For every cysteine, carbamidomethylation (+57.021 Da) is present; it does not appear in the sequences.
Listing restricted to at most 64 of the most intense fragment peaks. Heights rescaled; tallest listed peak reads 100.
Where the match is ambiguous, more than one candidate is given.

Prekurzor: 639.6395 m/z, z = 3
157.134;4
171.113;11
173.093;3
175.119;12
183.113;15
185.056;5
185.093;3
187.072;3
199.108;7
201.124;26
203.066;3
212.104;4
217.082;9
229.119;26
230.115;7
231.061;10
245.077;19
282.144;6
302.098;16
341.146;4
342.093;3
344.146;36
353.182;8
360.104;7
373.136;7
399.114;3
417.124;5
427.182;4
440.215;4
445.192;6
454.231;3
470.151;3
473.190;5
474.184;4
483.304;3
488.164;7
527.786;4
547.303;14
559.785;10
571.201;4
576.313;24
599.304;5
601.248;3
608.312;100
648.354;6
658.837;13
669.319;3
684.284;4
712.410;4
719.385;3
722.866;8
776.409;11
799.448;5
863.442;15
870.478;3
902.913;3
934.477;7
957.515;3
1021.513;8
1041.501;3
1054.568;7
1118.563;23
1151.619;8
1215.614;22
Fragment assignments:
* 175.119 = y(1) +R
* 547.303 = y(4) +PM(+15.99)K
* 648.354 = y(5) +T
* 719.385 = y(6) +A
* 776.409 = y(7) +G
* 863.442 = y(8) +S
* 934.477 = y(9) +A
* 1021.513 = y(10) +S
* 1118.563 = y(11) +P
* 559.785 = y(11)++
* 1215.614 = y(12) +P
* 608.312 = y(12)++
* 658.837 = y(13)++ +T
* 722.866 = y(15)++ +GA
* 229.119 = b(2) +LD
* 344.146 = b(3) +D
* 473.190 = b(4) +E
* 601.248 = b(6) +GA
* 483.304 = y(4)-CH4SO
* 712.410 = y(7)-CH4SO
* 799.448 = y(8)-CH4SO
* 870.478 = y(9)-CH4SO
* 957.515 = y(10)-CH4SO
* 1054.568 = y(11)-CH4SO
* 527.786 = y(11)-CH4SO++
* 1151.619 = y(12)-CH4SO
* 576.313 = y(12)-CH4SO++
* 599.304 = y(12)-H2O++
* 684.284 = b(7)-H2O
* 201.124 = a(2)
* 445.192 = a(4)
* 171.113 = internal TP-CO
* 173.093 = internal AT
* 185.093 = internal PS
* 187.072 = internal EG
* 199.108 = internal TP
* 203.066 = internal DD-CO
* 212.104 = internal GAT-H2O
* 217.082 = internal DE-CO
* 230.115 = internal GAT
* 231.061 = internal DD
* 245.077 = internal DE
* 282.144 = internal PPS
* 302.098 = internal DEG
* 342.093 = internal DDE-H2O
* 353.182 = internal PPSA
* 360.104 = internal DDE
* 373.136 = internal DEGA
* 417.124 = internal DDEG
* 440.215 = internal PPSAS
Sequence: LDDEGATPPSASGATPM(+15.99)KR (prob. 0.99)
PTMs: oxidation on M17; Molecular formula: C78H129N23O31S; Bond coverage: 14 of 18; Source protein: Uncharacterized protein (LtaPh_3535400, A0A640KU25); Protein's organism: Leishmania tarentolae; Precursor neutral mass: 1915.897 Da; Residues the ladder does not order: L1-D2, G5-A6, P16-K18

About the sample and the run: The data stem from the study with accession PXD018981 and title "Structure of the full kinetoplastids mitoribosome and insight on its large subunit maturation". Species listed for the study: Leishmania tarentolae and Trypanosoma cruzi cruzi. Protease for the digest: trypsin. What were the spectra measured on? Q Exactive.